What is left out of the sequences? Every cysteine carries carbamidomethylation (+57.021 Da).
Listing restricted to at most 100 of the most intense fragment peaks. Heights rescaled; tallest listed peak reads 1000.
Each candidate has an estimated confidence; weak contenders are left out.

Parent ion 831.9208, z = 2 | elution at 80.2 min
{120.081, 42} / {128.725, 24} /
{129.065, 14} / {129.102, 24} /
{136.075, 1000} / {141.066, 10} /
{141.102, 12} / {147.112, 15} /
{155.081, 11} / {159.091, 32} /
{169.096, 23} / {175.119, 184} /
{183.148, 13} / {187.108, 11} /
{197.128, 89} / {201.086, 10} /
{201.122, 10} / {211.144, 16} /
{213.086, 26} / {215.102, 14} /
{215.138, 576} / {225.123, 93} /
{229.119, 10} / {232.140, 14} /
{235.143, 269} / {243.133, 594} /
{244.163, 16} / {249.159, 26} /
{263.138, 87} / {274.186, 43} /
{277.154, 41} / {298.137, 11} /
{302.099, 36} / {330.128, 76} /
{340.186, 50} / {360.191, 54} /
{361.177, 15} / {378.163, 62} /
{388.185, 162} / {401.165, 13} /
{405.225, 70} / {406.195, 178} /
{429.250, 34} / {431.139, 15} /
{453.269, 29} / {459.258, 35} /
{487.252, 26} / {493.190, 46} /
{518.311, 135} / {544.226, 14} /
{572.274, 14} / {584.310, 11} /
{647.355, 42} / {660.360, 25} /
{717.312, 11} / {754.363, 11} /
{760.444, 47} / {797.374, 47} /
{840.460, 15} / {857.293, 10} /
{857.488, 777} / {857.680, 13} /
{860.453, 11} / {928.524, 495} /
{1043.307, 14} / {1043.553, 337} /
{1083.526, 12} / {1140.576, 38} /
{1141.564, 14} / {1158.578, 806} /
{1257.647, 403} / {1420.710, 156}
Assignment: ELYVDDAPLELMVR, 99%
Mods: none
Formula: C74H119N17O24S
Calculated mass: 1661.8335 Da
Error: -3.9 ppm
Backbone bonds with an ion: 12 of 13
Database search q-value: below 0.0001
Protein match: Nuclear pore membrane glycoprotein 210-like (Nup210l, Q9D2F7)
Measured neutral mass: 1661.827 Da
Order not shown by the fragments: E1-L2
Ions assigned: 175.119: y1; 274.186: y2; 405.225: y3; 518.311: y4; 647.355: y5; 760.444: y6; 857.488: y7; 429.250: y7 2+; 928.524: y8; 1043.553: y9; 1158.578: y10; 1257.647: y11; 1420.710: y12; 243.133: b2; 406.195: b3; 840.460: y7-NH3; 1140.576: y10-H2O; 225.123: b2-H2O; 388.185: b3-H2O; 487.252: b4-H2O; 717.312: b6-H2O; 215.138: a2; 141.102: AP-CO internal; 169.096: AP internal; 183.148: PL-CO internal; 187.108: VD-CO internal; 211.144: PL internal; 215.102: VD internal; 235.143: YV-CO internal; 249.159: LY-CO internal; 263.138: YV internal; 277.154: LY internal; 302.099: DDA internal; 330.128: VDD internal; 340.186: PLE internal; 378.163: YVD internal; 401.165: VDDA internal; 453.269: PLEL internal; 493.190: YVDD internal; 584.310: PLELM internal; 136.075: imm Y

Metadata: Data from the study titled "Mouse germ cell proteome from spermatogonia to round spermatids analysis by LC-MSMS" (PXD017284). The sample material stems from Mus musculus. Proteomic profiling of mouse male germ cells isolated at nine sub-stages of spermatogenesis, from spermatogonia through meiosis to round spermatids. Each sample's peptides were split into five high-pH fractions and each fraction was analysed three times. The sample: material: male germ cells; time: round spermatids; fraction: fraction 1. The peptides result from digestion with trypsin. How were the spectra acquired? On Q Exactive HF, using HCD.